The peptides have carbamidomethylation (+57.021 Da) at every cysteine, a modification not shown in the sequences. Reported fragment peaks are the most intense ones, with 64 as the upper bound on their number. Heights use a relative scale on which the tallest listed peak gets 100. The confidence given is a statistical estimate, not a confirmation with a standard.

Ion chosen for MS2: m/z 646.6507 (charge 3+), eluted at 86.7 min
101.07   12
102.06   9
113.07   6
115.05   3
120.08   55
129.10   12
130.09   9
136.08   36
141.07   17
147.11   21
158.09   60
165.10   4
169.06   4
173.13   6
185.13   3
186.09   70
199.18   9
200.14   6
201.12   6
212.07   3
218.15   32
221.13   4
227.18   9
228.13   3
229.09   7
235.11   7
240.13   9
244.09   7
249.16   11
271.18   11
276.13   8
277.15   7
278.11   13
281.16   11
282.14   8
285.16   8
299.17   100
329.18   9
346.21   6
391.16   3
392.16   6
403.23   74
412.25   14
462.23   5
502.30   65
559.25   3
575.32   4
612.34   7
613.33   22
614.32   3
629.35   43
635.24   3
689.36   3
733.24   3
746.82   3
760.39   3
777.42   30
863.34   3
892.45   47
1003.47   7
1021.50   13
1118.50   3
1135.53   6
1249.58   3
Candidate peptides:
* NAIIYNNNEDFQVGQAK (confidence 99%)
Mass error: +1.2 ppm
Intensity explained: 86%
From protein: Transketolase (TKT, P29401)
Residues: 477-493
Species: Homo sapiens
Precursor neutral mass: 1936.930 Da
Identified fragments: 101.07 is imm. Q; 102.06 is imm. E; 120.08 is imm. F; 129.10 is y1-H2O; 130.09 is y1-NH3; 136.08 is imm. Y; 147.11 is y1; 158.09 is a2; 169.06 is b2-NH3; 185.13 is int. AI; 186.09 is b2; 199.18 is int. II-CO; 200.14 is y2-H2O; 201.12 is y2-NH3; 218.15 is y2; 227.18 is int. II; 228.13 is int. QV; 229.09 is int. NN; 244.09 is int. NE; 249.16 is int. IY-CO; 271.18 is a3; 276.13 is int. FQ; 277.15 is int. IY; 278.11 is int. YN; 281.16 is b3-H2O; 282.14 is b3-NH3; 285.16 is int. QVG; 299.17 is b3; 329.18 is y3-NH3; 346.21 is y3; 392.16 is int. YNN; 403.23 is y4; 412.25 is b4; 502.30 is y5; 575.32 is b5; 613.33 is y6-NH3; 689.36 is b6; 777.42 is y7; 892.45 is y8; 1021.50 is y9; 1118.50 is y10-NH3; 1135.53 is y10; 1249.58 is y11

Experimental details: The sample analysed here came from Homo sapiens. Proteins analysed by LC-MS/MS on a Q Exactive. These are HCD spectra.